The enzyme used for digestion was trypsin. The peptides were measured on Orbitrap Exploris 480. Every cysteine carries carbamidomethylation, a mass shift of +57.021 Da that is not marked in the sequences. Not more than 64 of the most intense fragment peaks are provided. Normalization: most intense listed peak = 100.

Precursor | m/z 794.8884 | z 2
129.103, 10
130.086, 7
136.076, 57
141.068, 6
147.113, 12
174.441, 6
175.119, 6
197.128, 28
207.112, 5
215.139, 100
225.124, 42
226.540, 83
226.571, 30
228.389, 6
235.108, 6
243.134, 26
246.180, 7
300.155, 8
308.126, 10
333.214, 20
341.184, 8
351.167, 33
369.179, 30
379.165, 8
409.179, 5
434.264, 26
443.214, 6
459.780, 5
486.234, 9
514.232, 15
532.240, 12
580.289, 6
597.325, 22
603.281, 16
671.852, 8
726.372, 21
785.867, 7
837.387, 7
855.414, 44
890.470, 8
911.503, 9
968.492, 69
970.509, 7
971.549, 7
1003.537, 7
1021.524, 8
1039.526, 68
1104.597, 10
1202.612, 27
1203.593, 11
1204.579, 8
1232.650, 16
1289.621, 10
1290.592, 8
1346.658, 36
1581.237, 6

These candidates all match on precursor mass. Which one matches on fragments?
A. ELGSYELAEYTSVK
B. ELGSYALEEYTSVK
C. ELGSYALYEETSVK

B
Matched b and y fragment ions: 12 for A, 14 for B and 12 for C.

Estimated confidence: 99%
Annotated peaks: 147.113 (y1) | 246.180 (y2) | 333.214 (y3) | 434.264 (y4) | 597.325 (y5) | 726.372 (y6) | 855.414 (y7) | 968.492 (y8) | 1039.526 (y9) | 1202.612 (y10) | 1289.621 (y11) | 1346.658 (y12) | 243.134 (b2) | 300.155 (b3) | 129.103 (y1-H2O) | 130.086 (y1-NH3) | 580.289 (y5-NH3) | 837.387 (y7-H2O) | 1021.524 (y9-H2O) | 225.124 (b2-H2O) | 369.179 (b4-H2O) | 532.240 (b5-H2O) | 603.281 (b6-H2O) | 215.139 (a2) | 207.112 (YA-CO internal) | 235.108 (YA internal) | 308.126 (GSY internal) | 443.214 (ALEE internal) | 136.076 (imm Y)